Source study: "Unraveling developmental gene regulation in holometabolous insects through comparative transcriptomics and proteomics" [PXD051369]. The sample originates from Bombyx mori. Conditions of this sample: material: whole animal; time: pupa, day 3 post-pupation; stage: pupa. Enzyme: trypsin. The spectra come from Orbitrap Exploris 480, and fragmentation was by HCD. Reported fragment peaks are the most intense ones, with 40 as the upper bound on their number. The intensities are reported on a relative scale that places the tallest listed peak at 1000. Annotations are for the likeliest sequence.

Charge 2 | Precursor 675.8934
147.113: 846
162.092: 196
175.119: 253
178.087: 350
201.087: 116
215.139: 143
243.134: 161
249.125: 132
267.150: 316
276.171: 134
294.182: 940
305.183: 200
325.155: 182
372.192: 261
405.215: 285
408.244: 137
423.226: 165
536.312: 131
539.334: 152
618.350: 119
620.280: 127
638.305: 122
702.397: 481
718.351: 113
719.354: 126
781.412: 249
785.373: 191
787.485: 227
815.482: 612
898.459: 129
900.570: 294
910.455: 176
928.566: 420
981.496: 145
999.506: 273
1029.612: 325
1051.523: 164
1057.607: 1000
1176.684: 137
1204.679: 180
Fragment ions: 147.113 -> y1 +K | 294.182 -> y2 +F | 423.226 -> y3 +E | 536.312 -> y4 +I | 539.334 -> b4 | 702.397 -> b5 +Y | 815.482 -> b6 +I | 408.244 -> b6^2 | 928.566 -> b7 +I | 1057.607 -> b8 +E | 1204.679 -> b9 +F | 276.171 -> y2-H2O | 405.215 -> y3-H2O | 787.485 -> a6 | 900.570 -> a7 | 1029.612 -> a8 | 1176.684 -> a9 | 215.139 -> internal IE-CO | 243.134 -> internal IE
Peptide matches:
1. [Acetyl]-RIVQYIIEFK (low, 60%)
Observed mass: 1349.772 Da